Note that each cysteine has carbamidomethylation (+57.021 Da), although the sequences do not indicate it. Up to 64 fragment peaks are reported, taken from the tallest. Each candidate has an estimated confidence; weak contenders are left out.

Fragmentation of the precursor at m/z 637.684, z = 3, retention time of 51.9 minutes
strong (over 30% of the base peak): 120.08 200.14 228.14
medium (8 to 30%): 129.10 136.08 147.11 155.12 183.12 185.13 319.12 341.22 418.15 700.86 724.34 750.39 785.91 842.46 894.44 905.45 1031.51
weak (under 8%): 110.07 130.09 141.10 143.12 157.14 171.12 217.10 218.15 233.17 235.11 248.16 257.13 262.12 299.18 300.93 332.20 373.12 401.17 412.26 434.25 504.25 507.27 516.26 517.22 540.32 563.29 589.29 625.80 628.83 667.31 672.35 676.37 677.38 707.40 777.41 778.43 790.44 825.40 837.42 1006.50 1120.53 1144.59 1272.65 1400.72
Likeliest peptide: NIIAVGAGALHGLGYGDNAK
Match probability: 99%
Molecular formula: C84H135N25O26
Calculated mass: 1910.0010 Da
Matched intensity: 66%
Backbone bonds with an ion: 16 of 19
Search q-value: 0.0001
From protein: Glycerol-3-phosphate dehydrogenase [NAD(P)+] (gpsA, A0AAW8RBW7)
Location: 194-213
Observed mass: 1910.030 Da
Stretches of unproven order: N1-I2, G8-A9, G16-D17
What each peak is: 110.07 imm. H; 129.10 y1-H2O; 130.09 y1-NH3; 136.08 imm. Y; 143.12 AV-CO internal; 147.11 y1; 157.14 IA-CO internal; 171.12 AV internal; 185.13 IA internal; 200.14 a2; 218.15 y2; 228.14 b2; 257.13 GAGA internal; 299.18 AVGA internal; 332.20 y3; 341.22 b3; 412.26 b4; 504.25 y5; 516.26 y10^2+; 667.31 y6; 672.35 y14^2+; 700.86 y15^2+; 724.34 y7; 750.39 y16^2+; 785.91 y17^2+; 837.42 y8; 842.46 y18^2+; 894.44 y9; 1031.51 y10; 1144.59 y11; 1272.65 y13

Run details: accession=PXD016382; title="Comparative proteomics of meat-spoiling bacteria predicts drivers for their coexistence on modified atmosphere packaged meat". Conditions of this sample: material: bacterial cells; medium: meat simulation medium; time: exponential growth phase. Enzyme: trypsin. Which instrument and fragmentation? Q Exactive HF-X and HCD.